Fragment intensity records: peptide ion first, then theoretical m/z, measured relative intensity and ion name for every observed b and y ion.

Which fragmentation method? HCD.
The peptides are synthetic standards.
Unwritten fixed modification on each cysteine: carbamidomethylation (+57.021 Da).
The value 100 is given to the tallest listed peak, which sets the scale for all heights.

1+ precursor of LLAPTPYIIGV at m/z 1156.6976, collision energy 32
227.175 ... 49 (b2)
298.213 ... 21 (b3)
401.276 ... 17 (y4)
496.313 ... 14 (b5)
661.392 ... 100 (y6)
756.429 ... 99 (b7)
859.492 ... 63 (y8)
869.513 ... 52 (b8)
930.529 ... 21 (y9)

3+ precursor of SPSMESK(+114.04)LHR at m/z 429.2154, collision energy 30
156.593 ... 4 (y2(2+))
175.119 ... 29 (y1)
185.092 ... 35 (b2)
213.135 ... 2 (y3(2+))
272.124 ... 4 (b3)
312.178 ... 36 (y2)
334.204 ... 2 (y4(2+))
377.720 ... 13 (y5(2+))
425.262 ... 29 (y3)
442.241 ... 19 (y6(2+))
507.761 ... 32 (y7(2+))
532.207 ... 3 (b5)
551.277 ... 100 (y8(2+))
556.264 ... 9 (b9(2+))
599.803 ... 21 (y9(2+))
667.400 ... 8 (y4)
754.432 ... 27 (y5)
883.474 ... 26 (y6)
1014.515 ... 3 (y7)
1101.547 ... 3 (y8)

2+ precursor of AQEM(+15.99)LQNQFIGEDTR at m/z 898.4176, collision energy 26
175.119 ... 4 (y1)
200.103 ... 15 (b2)
276.167 ... 26 (y2)
329.146 ... 10 (b3)
391.194 ... 19 (y3)
476.181 ... 15 (b4)
520.236 ... 8 (y4)
577.258 ... 100 (y5)
589.265 ... 15 (b5)
660.831 ... 1 (y11(2+))
690.342 ... 31 (y6)
717.324 ... 12 (b6)
734.348 ... 4 (y12(2+))
798.870 ... 9 (y13(2+))
831.367 ... 6 (b7)
837.410 ... 36 (y7)
862.899 ... 2 (y14(2+))
959.425 ... 10 (b8)
965.469 ... 18 (y8)
1079.512 ... 42 (y9)
1106.494 ... 8 (b9)
1207.570 ... 28 (y10)
1219.578 ... 11 (b10)
1320.654 ... 14 (y11)
1405.642 ... 2 (b12)
1467.690 ... 4 (y12)
1596.732 ... 4 (y13)

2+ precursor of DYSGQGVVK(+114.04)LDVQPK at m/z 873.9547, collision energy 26
147.113 ... 9 (y1)
244.166 ... 92 (y2)
279.098 ... 23 (b2)
366.130 ... 14 (b3)
372.224 ... 25 (y3)
471.293 ... 34 (y4)
551.210 ... 14 (b5)
586.320 ... 32 (y5)
598.854 ... 9 (y10(2+))
608.231 ... 22 (b6)
662.883 ... 8 (y11(2+))
691.394 ... 41 (y12(2+))
699.404 ... 59 (y6)
707.299 ... 34 (b7)
734.910 ... 43 (y13(2+))
806.368 ... 26 (b8)
816.441 ... 12 (y14(2+))
941.541 ... 86 (y7)
1040.610 ... 100 (y8)
1048.506 ... 16 (b9)
1139.678 ... 28 (y9)
1161.590 ... 13 (b10)
1196.700 ... 86 (y10)
1276.617 ... 13 (b11)
1324.758 ... 9 (y11)
1375.685 ... 12 (b12)
1381.780 ... 9 (y12)
1503.744 ... 22 (b13)

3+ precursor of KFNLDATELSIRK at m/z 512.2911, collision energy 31
147.113 ... 4 (y1)
252.169 ... 10 (y4(2+))
276.171 ... 3 (b2)
303.214 ... 7 (y2)
308.711 ... 26 (y5(2+))
309.666 ... 5 (b5(2+))
345.184 ... 3 (b6(2+))
373.232 ... 7 (y6(2+))
390.214 ... 4 (b3)
395.708 ... 4 (b7(2+))
416.298 ... 17 (y3)
423.756 ... 11 (y7(2+))
459.274 ... 8 (y8(2+))
460.230 ... 1 (b8(2+))
503.330 ... 100 (y4)
516.788 ... 6 (y9(2+))
573.330 ... 8 (y10(2+))
616.414 ... 64 (y5)
618.325 ... 20 (b5)
630.351 ... 16 (y11(2+))
689.362 ... 22 (b6)
694.880 ... 6 (b12(2+))
703.886 ... 26 (y12(2+))
745.457 ... 31 (y6)
790.409 ... 12 (b7)
846.504 ... 9 (y7)
917.541 ... 5 (y8)
919.452 ... 20 (b8)
1032.568 ... 7 (y9)
1145.652 ... 2 (y10)

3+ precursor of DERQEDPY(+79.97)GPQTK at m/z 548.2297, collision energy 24
245.077 ... 3 (b2)
248.160 ... 2 (y2)
265.650 ... 1 (y5(2+))
329.643 ... 2 (b5(2+))
387.157 ... 16 (b6(2+))
401.178 ... 1 (b3)
435.691 ... 100 (y7(2+))
473.272 ... 3 (y4)
493.205 ... 8 (y8(2+))
529.237 ... 6 (b4)
530.293 ... 11 (y5)
557.198 ... 3 (b8(2+))
585.709 ... 1 (b9(2+))
658.279 ... 9 (b5)
699.806 ... 6 (y11(2+))
773.306 ... 48 (b6)
870.376 ... 21 (y7)
985.403 ... 2 (y8)

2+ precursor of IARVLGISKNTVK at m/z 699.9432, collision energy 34
147.113 ... 63 (y1)
185.128 ... 11 (b2)
246.181 ... 37 (y2)
341.230 ... 26 (b3)
347.229 ... 27 (y3)
440.298 ... 15 (b4)
461.272 ... 31 (y4)
469.811 ... 11 (b9(2+))
526.832 ... 54 (b10(2+))
553.382 ... 32 (b5)
577.356 ... 60 (b11(2+))
589.367 ... 6 (y5)
610.404 ... 27 (b6)
626.890 ... 29 (b12(2+))
643.401 ... 6 (y12(2+))
676.399 ... 19 (y6)
723.488 ... 100 (b7)
789.483 ... 5 (y7)
810.520 ... 58 (b8)
846.504 ... 14 (y8)
938.615 ... 71 (b9)
959.588 ... 7 (y9)
1052.657 ... 32 (b10)
1058.657 ... 9 (y10)
1153.705 ... 11 (b11)
1252.774 ... 11 (b12)

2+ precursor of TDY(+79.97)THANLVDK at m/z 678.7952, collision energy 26
147.113 ... 27 (y1)
217.082 ... 13 (b2)
262.140 ... 68 (y2)
361.208 ... 20 (y3)
442.153 ... 2 (b7(2+))
460.112 ... 27 (b3)
474.292 ... 8 (y4)
498.695 ... 9 (b8(2+))
548.229 ... 2 (b9(2+))
561.159 ... 17 (b4)
570.758 ... 100 (y9(2+))
588.335 ... 23 (y5)
605.742 ... 9 (b10(2+))
628.271 ... 41 (y10(2+))
659.372 ... 39 (y6)
698.218 ... 21 (b5)
769.255 ... 23 (b6)
796.431 ... 39 (y7)
883.298 ... 15 (b7)
897.479 ... 23 (y8)
996.382 ... 31 (b8)
1095.451 ... 49 (b9)
1140.509 ... 13 (y9)
1210.478 ... 35 (b10)
1255.535 ... 2 (y10)